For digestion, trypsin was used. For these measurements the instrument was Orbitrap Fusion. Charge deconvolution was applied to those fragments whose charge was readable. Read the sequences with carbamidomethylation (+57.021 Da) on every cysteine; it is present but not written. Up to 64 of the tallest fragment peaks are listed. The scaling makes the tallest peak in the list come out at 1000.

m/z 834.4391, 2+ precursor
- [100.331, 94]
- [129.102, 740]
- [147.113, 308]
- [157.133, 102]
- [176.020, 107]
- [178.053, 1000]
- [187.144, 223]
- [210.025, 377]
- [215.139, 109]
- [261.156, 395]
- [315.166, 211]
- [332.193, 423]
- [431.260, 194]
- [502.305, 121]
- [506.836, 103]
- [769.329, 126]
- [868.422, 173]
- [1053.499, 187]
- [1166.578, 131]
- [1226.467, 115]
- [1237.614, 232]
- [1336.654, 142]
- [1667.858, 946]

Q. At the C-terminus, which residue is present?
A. Lysine (K)

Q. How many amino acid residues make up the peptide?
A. 16 residues.

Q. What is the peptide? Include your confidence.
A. {"TLNSSHEVNALAVANK": "99%"}

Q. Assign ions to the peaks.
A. y1 (147.113) | y2 (261.156) | y3 (332.193) | y4 (431.260) | y5 (502.305) | b2 (215.139) | b8 (868.422) | b10 (1053.499) | b11 (1166.578) | b12 (1237.614) | y1-H2O (129.102) | y3-NH3 (315.166) | a2 (187.144)

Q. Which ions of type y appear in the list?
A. y1, y2, y3, y4 and y5.